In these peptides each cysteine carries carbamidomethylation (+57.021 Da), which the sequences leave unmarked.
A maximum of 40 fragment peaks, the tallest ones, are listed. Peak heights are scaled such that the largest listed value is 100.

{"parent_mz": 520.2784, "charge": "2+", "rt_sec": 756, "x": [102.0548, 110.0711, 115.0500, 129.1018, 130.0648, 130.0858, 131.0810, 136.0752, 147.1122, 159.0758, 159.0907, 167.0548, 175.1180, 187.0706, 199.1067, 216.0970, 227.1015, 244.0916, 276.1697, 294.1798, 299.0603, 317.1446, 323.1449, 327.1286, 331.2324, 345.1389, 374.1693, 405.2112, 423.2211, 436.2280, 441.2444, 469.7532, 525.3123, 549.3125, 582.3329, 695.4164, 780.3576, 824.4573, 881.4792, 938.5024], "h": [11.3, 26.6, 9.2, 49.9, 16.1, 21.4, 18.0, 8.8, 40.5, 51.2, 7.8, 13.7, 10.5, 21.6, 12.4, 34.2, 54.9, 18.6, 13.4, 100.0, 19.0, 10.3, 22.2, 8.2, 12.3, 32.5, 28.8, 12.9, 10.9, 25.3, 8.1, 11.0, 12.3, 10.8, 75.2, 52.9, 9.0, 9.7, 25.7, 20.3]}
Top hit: unidentified
Observed mass: 1038.542 Da

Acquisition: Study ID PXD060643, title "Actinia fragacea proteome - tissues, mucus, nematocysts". Biological source: Actinia fragacea. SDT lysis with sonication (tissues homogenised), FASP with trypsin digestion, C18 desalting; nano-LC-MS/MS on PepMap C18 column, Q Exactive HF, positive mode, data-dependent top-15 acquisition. Sample conditions: extract: SDT buffer protein extract, trypsin digest. Digestion enzyme: trypsin. How were the spectra acquired? On Q Exactive HF, using HCD.